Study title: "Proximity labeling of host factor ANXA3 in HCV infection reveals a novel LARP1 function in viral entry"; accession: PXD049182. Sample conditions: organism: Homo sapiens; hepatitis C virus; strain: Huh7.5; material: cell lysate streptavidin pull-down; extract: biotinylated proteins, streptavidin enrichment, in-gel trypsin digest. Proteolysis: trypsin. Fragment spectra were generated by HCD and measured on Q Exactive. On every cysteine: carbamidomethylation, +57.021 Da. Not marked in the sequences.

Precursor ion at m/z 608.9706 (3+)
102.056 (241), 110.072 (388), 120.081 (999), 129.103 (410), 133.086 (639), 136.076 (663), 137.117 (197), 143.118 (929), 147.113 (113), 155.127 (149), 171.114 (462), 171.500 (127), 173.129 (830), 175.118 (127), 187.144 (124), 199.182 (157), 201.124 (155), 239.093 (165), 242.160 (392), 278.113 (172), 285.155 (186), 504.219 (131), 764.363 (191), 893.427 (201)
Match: AVNYVGAGTVEFIM[Oxidation]DSK[Label:13C(6)15N(2)] [probable]
Elemental formula: C74[13C]6H125N17[15N]2O27S
Error: +2.4 ppm
Intensity explained: 72%
Backbone bonds with an ion: 7 of 16
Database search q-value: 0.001
Observed mass: 1823.890 Da
Residues whose order the peaks leave open: A1-V2, Y4-V10, F12-I13, M14-D15
Explained peaks:
102.06  imm. E
120.08  imm. F
136.08  imm. Y
137.12  y1-H2O
143.12  a2
155.13  y1
171.11  b2
173.13  int(TV-CO)
201.12  int(TV)
242.16  y2
278.11  int(NY)
285.16  b3
504.22  y4
764.36  y6
893.43  y7